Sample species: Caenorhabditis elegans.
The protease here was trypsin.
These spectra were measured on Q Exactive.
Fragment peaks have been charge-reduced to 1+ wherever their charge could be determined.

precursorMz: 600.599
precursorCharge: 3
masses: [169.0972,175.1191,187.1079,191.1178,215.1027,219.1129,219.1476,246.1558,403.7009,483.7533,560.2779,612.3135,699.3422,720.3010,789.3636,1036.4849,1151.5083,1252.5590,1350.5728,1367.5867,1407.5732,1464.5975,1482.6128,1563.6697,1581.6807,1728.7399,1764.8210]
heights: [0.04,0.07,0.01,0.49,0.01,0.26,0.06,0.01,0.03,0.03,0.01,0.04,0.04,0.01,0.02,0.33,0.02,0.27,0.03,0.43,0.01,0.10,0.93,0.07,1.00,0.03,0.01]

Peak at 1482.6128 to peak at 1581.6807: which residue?
A residue mass of 99.0684, that of valine (V), matches the observed gap of 99.0679.

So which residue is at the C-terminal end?
Arginine, R.

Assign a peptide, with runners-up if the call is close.
AFVDDTDTETMRNER
Estimated probability: 99%

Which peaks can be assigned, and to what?
1581.6807: y13+
1482.6128: y12+
191.1178: a2+
1367.5867: y11+
1036.4849: y8+
1252.5590: y10+
219.1129: b2+
1464.5975: y12-H2O+
175.1191: y1+
1563.6697: y13-H2O+
1728.7399: y14+
403.7009: y6++
1151.5083: y9+
789.3636: y6-NH3+
187.1079: int. VD-CO
215.1027: int. VD

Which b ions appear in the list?
b2.

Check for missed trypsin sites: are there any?
1 missed, following R12.

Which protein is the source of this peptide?
glutamate--tRNA ligase (ears-1, Q23315), residues 285 to 299.